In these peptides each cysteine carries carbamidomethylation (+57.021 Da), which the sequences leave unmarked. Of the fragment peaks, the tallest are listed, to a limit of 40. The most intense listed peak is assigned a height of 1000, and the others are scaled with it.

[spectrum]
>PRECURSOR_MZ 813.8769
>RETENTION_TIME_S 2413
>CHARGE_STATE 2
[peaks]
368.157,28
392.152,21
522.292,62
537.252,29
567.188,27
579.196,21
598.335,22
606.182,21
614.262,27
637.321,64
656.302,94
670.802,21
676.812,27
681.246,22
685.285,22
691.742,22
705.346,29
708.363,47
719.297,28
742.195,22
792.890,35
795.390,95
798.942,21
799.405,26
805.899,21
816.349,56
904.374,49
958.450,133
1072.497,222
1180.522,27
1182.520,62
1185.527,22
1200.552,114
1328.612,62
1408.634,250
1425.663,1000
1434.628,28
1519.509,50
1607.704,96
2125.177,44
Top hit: SNPQQNYSADFEVK
Chance of being right: 0.99
Modified residues: none
Molecular formula: C70H103N19O26
Bonds covered: 9 of 13
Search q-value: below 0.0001
Precursor neutral mass: 1625.739 Da
Identified fragments:
* 522.29 = y4
* 637.32 = y5
* 708.36 = y6
* 795.39 = y7
* 958.45 = y8
* 1072.50 = y9
* 1200.55 = y10
* 1328.61 = y11
* 1425.66 = y12
* 656.30 = y11-NH3²⁺
* 1408.63 = y12-NH3

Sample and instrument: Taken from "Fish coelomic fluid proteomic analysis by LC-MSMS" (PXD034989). The sample was digested using trypsin. MS instrument: timsTOF Pro.